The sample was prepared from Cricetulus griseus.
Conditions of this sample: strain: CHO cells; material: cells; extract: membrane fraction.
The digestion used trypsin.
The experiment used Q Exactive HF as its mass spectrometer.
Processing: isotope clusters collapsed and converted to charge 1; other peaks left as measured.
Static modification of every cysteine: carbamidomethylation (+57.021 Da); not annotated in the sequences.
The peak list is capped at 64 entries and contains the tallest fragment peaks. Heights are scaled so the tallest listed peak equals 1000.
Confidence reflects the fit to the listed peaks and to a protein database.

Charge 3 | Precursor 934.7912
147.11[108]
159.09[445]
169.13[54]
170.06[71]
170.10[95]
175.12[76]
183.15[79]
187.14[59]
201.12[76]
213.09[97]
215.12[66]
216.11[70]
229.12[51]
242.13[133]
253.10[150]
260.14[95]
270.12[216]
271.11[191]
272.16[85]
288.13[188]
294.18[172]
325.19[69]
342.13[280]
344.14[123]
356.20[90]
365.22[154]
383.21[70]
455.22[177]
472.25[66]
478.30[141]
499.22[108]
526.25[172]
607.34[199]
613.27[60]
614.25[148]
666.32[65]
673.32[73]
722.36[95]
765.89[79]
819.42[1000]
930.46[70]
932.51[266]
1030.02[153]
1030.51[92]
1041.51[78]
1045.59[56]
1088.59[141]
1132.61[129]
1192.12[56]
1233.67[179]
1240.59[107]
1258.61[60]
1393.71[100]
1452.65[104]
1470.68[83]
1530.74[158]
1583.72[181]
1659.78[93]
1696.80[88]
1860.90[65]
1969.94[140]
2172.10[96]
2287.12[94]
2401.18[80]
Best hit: WTIDDIAQSLEHCTSLLPDELAFK
Match confidence: 99%
Calculated monoisotopic mass: 2801.3582 Da | Mass error: -2.3 ppm | Bond coverage: 19 of 23 | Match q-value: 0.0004 | Observed mass: 2801.352 Da | Stretches of unproven order: W1-T2, I3-D4, A7-Q8, S9-L10
Matched peaks:
ion	m/z
y7	819.42
imm. W	159.09
int(PDE)	342.13
y8	932.51
b2-H2O	270.12
y5	607.34
b2	288.13
y11	1233.67
y2	294.18
int(PDELA)	526.25
y13	1530.74
y3	365.22
y18^2	1030.02
y4	478.30
y17-H2O	1969.94
y10	1132.61
int(IDD)	344.14
y1	147.11
y12	1393.71
int(PD)	213.09
y19	2172.10
a2	260.14
y6	722.36
y20	2287.12
y14	1659.78
y13^2	765.89
int(SL)	201.12
int(PDELAF)	673.32
y16^2	930.46
b3-H2O	383.21
b5-H2O	613.27
y9	1045.59
int(ID)	229.12